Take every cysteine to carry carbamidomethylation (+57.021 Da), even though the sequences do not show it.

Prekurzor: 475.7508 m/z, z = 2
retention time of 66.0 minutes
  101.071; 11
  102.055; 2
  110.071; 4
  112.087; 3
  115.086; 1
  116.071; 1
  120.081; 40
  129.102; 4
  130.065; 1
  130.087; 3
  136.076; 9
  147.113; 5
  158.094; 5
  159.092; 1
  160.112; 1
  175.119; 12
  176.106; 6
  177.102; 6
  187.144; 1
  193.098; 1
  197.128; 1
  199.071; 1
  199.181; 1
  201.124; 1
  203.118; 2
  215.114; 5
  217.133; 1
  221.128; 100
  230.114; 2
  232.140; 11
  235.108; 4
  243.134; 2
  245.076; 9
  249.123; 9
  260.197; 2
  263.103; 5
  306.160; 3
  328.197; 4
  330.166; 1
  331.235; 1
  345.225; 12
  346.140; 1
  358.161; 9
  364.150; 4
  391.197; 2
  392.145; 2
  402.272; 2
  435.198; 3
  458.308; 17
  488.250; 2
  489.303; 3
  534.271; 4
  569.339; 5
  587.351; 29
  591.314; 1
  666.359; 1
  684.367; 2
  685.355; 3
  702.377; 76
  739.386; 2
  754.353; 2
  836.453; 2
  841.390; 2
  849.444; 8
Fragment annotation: 175.119 (y1 +R), 232.140 (y2 +G), 345.225 (y3 +I), 458.308 (y4 +L), 587.351 (y5 +E), 702.377 (y6 +D), 849.444 (y7 +F), 249.123 (b2 +TF), 364.150 (b3 +D), 158.094 (y1-NH3), 215.114 (y2-NH3), 328.197 (y3-NH3), 569.339 (y5-H2O), 684.367 (y6-H2O), 685.355 (y6-NH3), 346.140 (b3-H2O), 221.128 (a2), 235.108 (internal FD-CO), 243.134 (internal EL), 245.076 (internal DE), 263.103 (internal FD), 358.161 (internal DEL), 392.145 (internal FDE), 102.055 (E immonium), 112.087 (R-NH3 immonium), 120.081 (F immonium)
Proposed peptide: TFDELIGR
Confidence in the match: 0.99
Other contenders: n/a
Modifications: none | Precursor error: +0.2 ppm | Explained intensity: 79% | Cleavages seen: 7 of 7 | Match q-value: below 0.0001 | Protein match: Glutamate synthase [NADPH] large chain (gltB, Q1LI91) | Residues: 1276-1283 | Organism: Cupriavidus metallidurans | Neutral mass: 949.487 Da | Residues whose order the peaks leave open: none
Apparently also in the isolation window: KDFPVSGYVEMR, charge 3, m/z 476.57; its peaks: 306.160 (y2), 391.197 (b3), 435.198 (y3), 488.250 (b4), 534.271 (y4), 754.353 (y6), 841.390 (y7)

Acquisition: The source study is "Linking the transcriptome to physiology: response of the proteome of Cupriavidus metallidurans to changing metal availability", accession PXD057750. The sample analysed here came from Cupriavidus metallidurans CH34. The sample: medium: Tris-buffered mineral salt medium with sodium gluconate. Protease for the digest: trypsin. The mass spectrometer used was Orbitrap Exploris 480, with HCD as the fragmentation method.